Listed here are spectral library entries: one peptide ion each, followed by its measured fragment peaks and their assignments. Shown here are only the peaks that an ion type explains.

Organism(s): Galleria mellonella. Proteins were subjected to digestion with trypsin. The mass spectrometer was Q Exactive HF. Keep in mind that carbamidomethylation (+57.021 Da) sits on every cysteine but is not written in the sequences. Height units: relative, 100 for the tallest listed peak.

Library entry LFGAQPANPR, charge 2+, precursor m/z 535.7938
200.103 ... 4 (int AQ)
205.098 ... 8 (int FG)
226.119 ... 2 (int QP)
233.165 ... 40 (a2)
255.146 ... 8 (y2-NH3)
257.124 ... 5 (int GAQ)
261.160 ... 13 (b2)
272.172 ... 13 (y2)
276.135 ... 5 (int FGA)
277.656 ... 3 (y5²⁺)
283.140 ... 7 (int PAN)
318.182 ... 19 (b3)
361.224 ... 4 (a4)
369.188 ... 5 (y3-NH3)
386.220 ... 2 (y3)
389.219 ... 3 (b4)
404.193 ... 5 (int FGAQ)
457.251 ... 4 (y4)
554.306 ... 100 (y5)
665.341 ... 9 (y6-NH3)
682.365 ... 20 (y6)
753.403 ... 12 (y7)
793.399 ... 6 (y8-NH3)
810.423 ... 94 (y8)
957.492 ... 12 (y9)
Reliability: 99%